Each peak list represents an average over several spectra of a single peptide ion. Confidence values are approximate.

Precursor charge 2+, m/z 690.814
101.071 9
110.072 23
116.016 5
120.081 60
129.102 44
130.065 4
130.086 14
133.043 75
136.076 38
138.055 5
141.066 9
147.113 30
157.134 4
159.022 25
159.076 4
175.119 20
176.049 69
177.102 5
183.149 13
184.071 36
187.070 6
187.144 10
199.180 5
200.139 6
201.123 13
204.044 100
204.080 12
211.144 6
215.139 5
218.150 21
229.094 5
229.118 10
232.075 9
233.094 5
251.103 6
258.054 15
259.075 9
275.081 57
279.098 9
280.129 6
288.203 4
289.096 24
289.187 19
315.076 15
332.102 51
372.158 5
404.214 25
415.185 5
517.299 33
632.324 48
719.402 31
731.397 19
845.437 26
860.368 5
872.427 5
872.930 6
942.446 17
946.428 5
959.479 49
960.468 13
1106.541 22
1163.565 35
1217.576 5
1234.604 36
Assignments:
mz,ion
147.113,y1 +K
218.150,y2 +A
289.187,y3 +A
404.214,y4 +D
517.299,y5 +L
632.324,y6 +D
731.397,y7 +V
845.437,y8 +N
959.479,y9 +N
1106.541,y10 +F
1163.565,y11 +G
1234.604,y12 +A
275.081,b3 +[Carbamyl]-CAG
129.102,y1-H2O
130.086,y1-NH3
200.139,y2-H2O
201.123,y2-NH3
942.446,y9-NH3
1217.576,y12-NH3
159.076,internal DA-CO
187.070,internal DA
229.094,internal NN
229.118,internal DL
415.185,internal DLDA
120.081,imm(F)
960.468,y9 M+1
ID: [Carbamyl]-CAGFNNVDLDAAK
Assignment confidence: 0.99
Other contenders: -
Molecular formula: C57H89N17O21S
Calculated mass: 1379.6140 Da
Intensity explained: 47%
Protein's organism: Escherichia coli
Order not shown by the fragments: none

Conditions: Source organism: Escherichia coli. Fragmented by HCD.